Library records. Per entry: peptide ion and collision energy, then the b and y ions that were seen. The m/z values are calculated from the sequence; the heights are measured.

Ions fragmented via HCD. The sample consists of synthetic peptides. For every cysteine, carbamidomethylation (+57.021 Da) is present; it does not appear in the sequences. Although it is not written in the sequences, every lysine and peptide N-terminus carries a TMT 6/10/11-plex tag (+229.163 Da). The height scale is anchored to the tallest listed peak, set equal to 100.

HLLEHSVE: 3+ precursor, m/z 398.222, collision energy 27
148.060/50% [y1+]
184.118/14% [b1++]
240.660/3% [b2++]
247.129/10% [y2+]
334.161/3% [y3+]
361.724/12% [b4++]
367.229/63% [b1+]
430.253/100% [b5++]
471.220/5% [y4+]
473.769/95% [b6++]
480.313/21% [b2+]
593.397/15% [b3+]
600.262/5% [y5+]
713.346/8% [y6+]
722.440/47% [b4+]

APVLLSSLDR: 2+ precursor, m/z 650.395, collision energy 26
175.119/66% [y1+]
290.146/2% [y2+]
301.207/100% [b1+]
398.260/2% [b2+]
490.262/3% [y4+]
497.328/8% [b3+]
500.295/7% [y9++]
577.294/5% [y5+]
610.413/12% [b4+]
690.378/6% [y6+]
723.497/12% [b5+]
803.462/6% [y7+]
810.529/8% [b6+]
897.561/5% [b7+]
902.531/2% [y8+]
999.583/97% [y9+]
1010.645/4% [b8+]
1125.672/45% [b9+]

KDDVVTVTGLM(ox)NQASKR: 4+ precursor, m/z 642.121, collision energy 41
175.119/9% [y1+]
266.692/2% [y2++]
294.218/2% [b1++]
345.727/1% [y4++]
351.731/20% [b2++]
409.245/100% [b3++]
458.779/20% [b4++]
466.777/5% [y6++]
508.313/25% [b5++]
558.837/24% [b6++]
608.371/15% [b7++]
619.409/2% [y3+]
658.895/5% [b8++]
660.352/6% [y16+++]
675.872/1% [y10++]
687.406/14% [b9++]
690.446/2% [y4+]
702.455/1% [b2+]
775.930/1% [y12++]
817.482/7% [b3+]
818.505/3% [y5+]
916.550/4% [b4+]
932.547/3% [y6+]
1116.667/2% [b6+]

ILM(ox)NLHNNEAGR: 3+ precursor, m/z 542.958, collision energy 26
175.119/7% [y1+]
232.140/3% [y2+]
303.178/22% [y3+]
343.254/4% [b1+]
399.186/61% [y7++]
432.220/8% [y4+]
455.728/12% [y8++]
456.338/10% [b2+]
484.283/42% [b6++]
512.750/3% [y9++]
541.305/25% [b7++]
546.263/29% [y5+]
598.326/8% [b8++]
603.374/16% [b3+]
642.809/7% [y11++]
660.306/100% [y6+]
662.848/25% [b9++]
698.366/9% [b10++]
717.417/50% [b4+]
726.877/9% [b11++]
797.365/67% [y7+]
830.501/31% [b5+]
910.449/2% [y8+]
1024.492/2% [y9+]

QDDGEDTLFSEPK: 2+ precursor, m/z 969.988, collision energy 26
358.229/10% [b1+]
376.276/6% [y1+]
473.256/21% [b2+]
473.328/100% [y2+]
588.283/57% [b3+]
602.371/7% [y3+]
645.304/2% [b4+]
689.403/18% [y4+]
774.347/7% [b5+]
836.472/14% [y5+]
889.374/39% [b6+]
949.556/5% [y6+]
990.421/7% [b7+]
1050.603/29% [y7+]
1103.505/14% [b8+]
1165.630/7% [y8+]
1250.574/14% [b9+]
1337.606/8% [b10+]
1351.694/35% [y10+]
1466.648/50% [b11+]
1563.701/2% [b12+]
1581.748/7% [y12+]

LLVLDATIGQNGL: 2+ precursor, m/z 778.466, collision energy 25
303.166/40% [y3+]
343.254/23% [b1+]
456.338/24% [b2+]
488.246/67% [y5+]
555.407/26% [b3+]
601.330/23% [y6+]
668.491/26% [b4+]
783.518/23% [b5+]
854.555/59% [b6+]
955.603/100% [b7+]
1068.687/67% [b8+]
1125.708/36% [b9+]
1253.767/26% [b10+]

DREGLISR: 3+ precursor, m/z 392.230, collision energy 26
175.119/52% [y1+]
188.121/12% [y3++]
244.663/5% [y4++]
251.153/38% [b2++]
262.151/53% [y2+]
315.674/19% [b3++]
344.185/13% [b4++]
345.197/27% [b1+]
375.235/100% [y3+]
400.727/31% [b5++]
415.746/54% [y7++]
457.269/33% [b6++]
488.319/23% [y4+]
500.785/45% [b7++]
545.341/42% [y5+]
674.383/23% [y6+]

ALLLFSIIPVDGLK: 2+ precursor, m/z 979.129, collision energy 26
301.207/9% [b1+]
376.276/15% [y1+]
414.291/18% [b2+]
489.360/2% [y2+]
527.375/32% [b3+]
546.381/64% [y3+]
640.460/44% [b4+]
661.408/7% [y4+]
760.477/1% [y5+]
787.528/35% [b5+]
857.529/100% [y6+]
874.560/21% [b6+]
970.613/58% [y7+]
987.644/29% [b7+]
1083.698/14% [y8+]
1100.728/81% [b8+]
1170.729/34% [y9+]
1296.849/3% [b10+]
1317.798/31% [y10+]
1411.876/24% [b11+]
1430.882/18% [y11+]
1468.898/1% [b12+]
1543.966/8% [y12+]
1581.982/4% [b13+]
1657.050/4% [y13+]

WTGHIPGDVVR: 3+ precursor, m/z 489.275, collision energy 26
175.119/2% [y1+]
321.682/33% [y6++]
356.192/82% [b4++]
373.256/4% [y3+]
378.224/2% [y7++]
412.734/19% [b5++]
488.283/2% [y4+]
545.304/6% [y5+]
547.285/1% [b8++]
574.319/13% [b3+]
642.357/100% [y6+]
711.378/38% [b4+]
755.441/4% [y7+]
824.462/9% [b5+]

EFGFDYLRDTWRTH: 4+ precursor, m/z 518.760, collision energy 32
156.077/10% [y1+]
257.124/2% [y2+]
300.156/1% [y4++]
350.680/14% [y5++]
359.213/30% [b1+]
413.226/5% [y3+]
416.548/18% [y9+++]
454.890/10% [y10+++]
486.244/4% [y7++]
503.913/7% [y11+++]
506.281/23% [b2+]
522.920/1% [y12+++]
542.786/21% [y8++]
563.303/100% [b3+]
599.305/3% [y4+]
605.972/4% [b12+++]
624.318/50% [y9++]
639.655/3% [b13+++]
681.831/82% [y10++]
686.840/16% [b9++]
700.353/2% [y5+]
710.371/10% [b4+]
737.364/1% [b10++]
755.365/13% [y11++]
783.876/7% [y12++]
815.379/1% [y6+]
825.398/12% [b5+]

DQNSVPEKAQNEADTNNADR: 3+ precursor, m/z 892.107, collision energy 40
175.119/90% [y1+]
290.146/6% [y2+]
345.197/59% [b1+]
361.183/8% [y3+]
473.256/26% [b2+]
475.226/9% [y4+]
587.299/44% [b3+]
589.269/9% [y5+]
674.331/100% [b4+]
678.880/20% [b8++]
690.317/100% [y6+]
714.398/13% [b9++]
773.399/59% [b5+]
778.428/11% [b10++]
805.344/10% [y7+]
835.449/7% [b11++]
838.414/11% [y13++]
870.452/2% [b6+]
876.381/25% [y8+]
899.970/8% [b12++]
902.935/1% [y14++]
935.489/4% [b13++]
951.461/28% [y15++]
993.002/16% [b14++]
999.494/13% [b7+]
1000.995/2% [y16++]
1005.423/9% [y9+]
1043.526/1% [b15++]
1044.511/4% [y17++]
1100.548/3% [b16++]
1101.533/3% [y18++]
1119.466/15% [y10+]
1157.569/4% [b17++]
1165.562/3% [y19++]
1247.525/8% [y11+]
1250.601/6% [b19++]
1318.562/15% [y12+]
1901.915/4% [y15+]

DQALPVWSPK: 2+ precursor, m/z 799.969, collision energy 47
345.197/71% [b1+]
376.276/26% [y1+]
473.256/100% [b2+]
473.328/48% [y2+]
544.293/75% [b3+]
560.361/11% [y3+]
657.377/29% [b4+]
746.440/4% [y4+]
754.430/5% [b5+]
853.498/3% [b6+]
942.561/1% [y6+]

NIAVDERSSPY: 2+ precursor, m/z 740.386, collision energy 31
279.134/30% [y2+]
344.213/21% [b1+]
366.166/2% [y3+]
457.297/17% [b2+]
514.290/12% [b7++]
528.334/13% [b3+]
557.806/6% [b8++]
601.322/11% [b9++]
609.299/9% [y5+]
627.403/11% [b4+]
649.849/5% [b10++]
738.342/100% [y6+]
742.430/89% [b5+]
853.369/4% [y7+]
871.472/5% [b6+]
952.437/3% [y8+]
1023.474/10% [y9+]
1136.558/5% [y10+]
1201.637/1% [b9+]